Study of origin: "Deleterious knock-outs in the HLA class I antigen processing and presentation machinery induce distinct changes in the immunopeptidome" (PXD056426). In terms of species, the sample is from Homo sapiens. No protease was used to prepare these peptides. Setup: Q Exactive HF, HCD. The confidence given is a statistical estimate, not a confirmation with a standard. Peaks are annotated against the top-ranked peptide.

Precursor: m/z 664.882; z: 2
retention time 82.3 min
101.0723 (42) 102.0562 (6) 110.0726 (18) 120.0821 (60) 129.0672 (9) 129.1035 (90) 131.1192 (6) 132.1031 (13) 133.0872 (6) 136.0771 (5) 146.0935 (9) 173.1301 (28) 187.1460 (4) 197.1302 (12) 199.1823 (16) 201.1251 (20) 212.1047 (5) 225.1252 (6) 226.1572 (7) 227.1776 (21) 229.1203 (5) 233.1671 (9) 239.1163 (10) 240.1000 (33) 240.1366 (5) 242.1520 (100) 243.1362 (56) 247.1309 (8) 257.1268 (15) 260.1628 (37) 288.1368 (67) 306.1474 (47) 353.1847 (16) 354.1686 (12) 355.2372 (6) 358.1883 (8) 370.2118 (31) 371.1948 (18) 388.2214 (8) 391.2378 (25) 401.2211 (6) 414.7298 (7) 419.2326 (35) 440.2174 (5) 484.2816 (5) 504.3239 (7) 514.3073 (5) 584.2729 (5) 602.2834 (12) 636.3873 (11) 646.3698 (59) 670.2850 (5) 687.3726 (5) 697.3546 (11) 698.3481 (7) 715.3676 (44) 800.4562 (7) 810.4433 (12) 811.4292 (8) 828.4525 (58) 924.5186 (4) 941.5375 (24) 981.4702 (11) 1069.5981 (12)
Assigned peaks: Q immonium 101.0723, E immonium 102.0562, y1 132.1031, b2-18 240.1366, y2-18 242.1520, y2-17 243.1362, y2 260.1628, internal ILQ 355.2372, b6^2 358.1883, y3-18 370.2118, y3-17 371.1948, y3 388.2214, b7^2 414.7298, y4-17 484.2816, b5-18 584.2729, b5 602.2834, a6 687.3726, b6-18 697.3546, b6-17 698.3481, b6 715.3676, a7 800.4562, b7-18 810.4433, b7-17 811.4292, b7 828.4525, b8-17 924.5186, b8 941.5375, b9 1069.5981
Peptide: KEENTIILQQL
Confidence: confident, 99%
Next best: none
Chemical formula: C58H101N15O20
Explained intensity: 44%
Cleavages seen: 6 of 10
Taxon: Homo sapiens
Residues whose order the peaks leave open: K1-T5